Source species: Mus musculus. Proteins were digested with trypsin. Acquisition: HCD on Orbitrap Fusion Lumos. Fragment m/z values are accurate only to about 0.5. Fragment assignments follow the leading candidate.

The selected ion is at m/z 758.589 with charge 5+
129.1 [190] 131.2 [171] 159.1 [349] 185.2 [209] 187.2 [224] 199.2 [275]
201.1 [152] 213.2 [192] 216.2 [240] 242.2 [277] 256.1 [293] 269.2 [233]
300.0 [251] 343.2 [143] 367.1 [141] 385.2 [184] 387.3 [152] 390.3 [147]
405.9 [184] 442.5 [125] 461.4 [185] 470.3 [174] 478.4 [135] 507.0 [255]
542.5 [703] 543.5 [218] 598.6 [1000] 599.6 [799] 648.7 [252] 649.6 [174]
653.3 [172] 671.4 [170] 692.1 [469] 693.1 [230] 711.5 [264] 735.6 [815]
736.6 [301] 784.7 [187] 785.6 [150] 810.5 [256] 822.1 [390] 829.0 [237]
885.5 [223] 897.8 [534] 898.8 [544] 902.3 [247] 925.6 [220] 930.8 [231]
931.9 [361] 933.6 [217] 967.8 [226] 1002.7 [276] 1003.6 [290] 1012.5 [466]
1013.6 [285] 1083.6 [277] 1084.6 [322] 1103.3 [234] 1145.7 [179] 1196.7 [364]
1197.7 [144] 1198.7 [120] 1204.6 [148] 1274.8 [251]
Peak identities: 390.3 = y3, 461.4 = y4, 711.5 = y6, 810.5 = y7, 405.9 = y7++, 925.6 = y8, 1012.5 = y9, 507.0 = y9++, 1083.6 = y10, 542.5 = y10++, 1196.7 = y11, 692.1 = y13++, 735.6 = y14++, 902.3 = y17++, 822.1 = y22+++, 897.8 = y24+++, 930.8 = y25+++, 1002.7 = y27+++, 159.1 = b2, 671.4 = b7, 1204.6 = b22++, 129.1 = y1-H2O, 269.2 = b3-H2O, 653.3 = b7-H2O, 131.2 = a2, 1013.6 = y9 iso1, 1197.7 = y11 iso1
Call: ASQPTSVISQVIDMRDEEFSVSSVLASDVIHASRK 99%
PTMs: none; Molecular formula: C161H266N46O57S; Calculated monoisotopic mass: 3787.9051 Da; Intensity explained: 46%; From protein: Serine/threonine-protein kinase MRCK alpha (Cdc42bpa, Q3UU96); Measured neutral mass: 3787.909 Da; Order not shown by the fragments: A1-S2, Q3-V7, S9-Q10, I12-D13, M14-E18, F19-V21, S23-V24, I30-H31, S33-K35